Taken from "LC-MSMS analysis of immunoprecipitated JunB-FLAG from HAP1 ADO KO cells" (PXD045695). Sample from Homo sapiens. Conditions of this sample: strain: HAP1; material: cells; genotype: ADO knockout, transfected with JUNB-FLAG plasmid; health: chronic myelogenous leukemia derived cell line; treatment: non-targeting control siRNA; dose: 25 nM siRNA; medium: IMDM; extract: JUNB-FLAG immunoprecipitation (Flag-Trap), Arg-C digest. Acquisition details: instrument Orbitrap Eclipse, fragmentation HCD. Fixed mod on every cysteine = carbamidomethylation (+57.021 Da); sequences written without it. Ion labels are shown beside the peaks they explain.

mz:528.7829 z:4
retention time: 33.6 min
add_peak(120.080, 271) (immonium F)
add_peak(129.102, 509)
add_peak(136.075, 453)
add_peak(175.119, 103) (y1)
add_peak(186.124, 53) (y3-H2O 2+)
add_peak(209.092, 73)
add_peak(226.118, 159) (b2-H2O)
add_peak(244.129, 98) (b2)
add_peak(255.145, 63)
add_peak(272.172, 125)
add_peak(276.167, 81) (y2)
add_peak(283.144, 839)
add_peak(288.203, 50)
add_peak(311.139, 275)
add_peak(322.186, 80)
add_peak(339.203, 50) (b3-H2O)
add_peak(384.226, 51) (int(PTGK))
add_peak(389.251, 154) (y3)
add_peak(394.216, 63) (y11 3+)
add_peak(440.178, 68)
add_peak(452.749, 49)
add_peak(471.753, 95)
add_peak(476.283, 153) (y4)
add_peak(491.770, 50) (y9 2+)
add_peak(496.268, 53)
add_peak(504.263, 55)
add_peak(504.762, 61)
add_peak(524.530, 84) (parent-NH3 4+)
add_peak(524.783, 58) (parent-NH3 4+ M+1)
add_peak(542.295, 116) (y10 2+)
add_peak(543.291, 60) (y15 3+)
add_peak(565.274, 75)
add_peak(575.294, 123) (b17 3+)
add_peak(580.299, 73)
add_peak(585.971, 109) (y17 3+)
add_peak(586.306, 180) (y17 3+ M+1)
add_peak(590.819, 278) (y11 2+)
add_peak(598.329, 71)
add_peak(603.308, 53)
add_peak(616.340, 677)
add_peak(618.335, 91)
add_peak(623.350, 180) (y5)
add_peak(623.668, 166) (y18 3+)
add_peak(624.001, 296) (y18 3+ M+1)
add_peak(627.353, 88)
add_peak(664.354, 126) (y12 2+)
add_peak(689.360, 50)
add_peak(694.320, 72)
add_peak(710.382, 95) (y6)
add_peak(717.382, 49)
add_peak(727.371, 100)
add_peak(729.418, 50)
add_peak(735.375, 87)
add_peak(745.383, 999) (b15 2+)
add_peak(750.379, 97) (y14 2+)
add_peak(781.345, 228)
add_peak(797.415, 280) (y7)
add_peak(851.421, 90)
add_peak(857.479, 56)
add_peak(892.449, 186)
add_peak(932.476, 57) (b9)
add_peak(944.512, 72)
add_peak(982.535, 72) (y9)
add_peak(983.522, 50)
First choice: DKLGAKGDFPTGKSSFSITR
Match confidence: very high
Also possible: -
Calculated monoisotopic mass: 2111.1011 Da
Explained intensity: 48%
Protein: Thyroid hormone receptor-associated protein 3 (THRAP3, Q9Y2W1)
Residues: 546-565
Protein's organism: Homo sapiens